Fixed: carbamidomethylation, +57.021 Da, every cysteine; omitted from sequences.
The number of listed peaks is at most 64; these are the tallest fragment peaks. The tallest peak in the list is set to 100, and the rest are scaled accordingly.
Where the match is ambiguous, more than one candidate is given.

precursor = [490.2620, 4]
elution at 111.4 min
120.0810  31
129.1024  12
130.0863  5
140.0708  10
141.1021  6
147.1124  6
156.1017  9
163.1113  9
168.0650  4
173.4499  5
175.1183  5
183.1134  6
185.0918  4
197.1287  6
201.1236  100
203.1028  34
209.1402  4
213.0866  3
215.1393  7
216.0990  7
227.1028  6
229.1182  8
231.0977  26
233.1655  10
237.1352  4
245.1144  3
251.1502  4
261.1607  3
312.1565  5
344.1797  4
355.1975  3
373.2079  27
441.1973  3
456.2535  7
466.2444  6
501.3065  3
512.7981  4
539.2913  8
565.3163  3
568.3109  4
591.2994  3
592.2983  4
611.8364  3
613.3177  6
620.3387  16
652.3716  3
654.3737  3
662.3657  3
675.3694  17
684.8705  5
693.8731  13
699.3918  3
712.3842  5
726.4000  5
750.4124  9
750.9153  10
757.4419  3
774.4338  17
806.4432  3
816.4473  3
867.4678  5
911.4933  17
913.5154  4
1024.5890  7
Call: DITELFSQLHVSSKPEK
Posterior probability: 0.99
Competing matches: none close
Calculated mass: 1957.0157 Da; Precursor error: +1.7 ppm; Measured neutral mass: 1957.019 Da
Peak assignments: [(120.08, "immonium F"), (129.10, "y(1)-H2O"), (130.09, "y(1)-NH3"), (147.11, "y(1)"), (197.13, "internal-IT-H2O"), (201.12, "a(2)"), (203.10, "internal-TE-CO"), (209.14, "internal-HV-CO"), (213.09, "internal-TE-H2O"), (215.14, "internal-IT"), (216.10, "internal-SQ"), (227.10, "internal-PE"), (229.12, "b(2)"), (231.10, "internal-TE"), (233.17, "internal-LF-CO"), (237.14, "internal-HV"), (251.15, "y(4)²⁺"), (261.16, "internal-LF"), (312.16, "b(3)-H2O"), (344.18, "internal-ITE"), (355.20, "y(3)-H2O"), (373.21, "y(3)"), (441.20, "b(4)-H2O"), (456.25, "y(8)²⁺"), (466.24, "internal-SQLH"), (501.31, "y(4)"), (512.80, "y(9)²⁺"), (568.31, "y(10)-NH3²⁺"), (611.84, "y(11)-NH3²⁺"), (620.34, "y(11)²⁺"), (675.37, "y(6)"), (684.87, "y(12)-H2O²⁺"), (693.87, "y(12)²⁺"), (750.41, "y(13)²⁺"), (750.92, "y(13)²⁺+i"), (774.43, "y(7)"), (911.49, "y(8)"), (1024.59, "y(9)")]

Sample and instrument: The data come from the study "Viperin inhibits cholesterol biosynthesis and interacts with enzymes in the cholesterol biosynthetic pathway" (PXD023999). Sample organism: Homo sapiens. The sample: strain: HEK293T; material: cells; genotype: 3x-FLAG-viperin overexpression; treatment: anti-FLAG pull-down; extract: anti-FLAG immunoprecipitation. The digest was prepared with trypsin. Peptides were fragmented with HCD and the spectra were recorded on Orbitrap Fusion.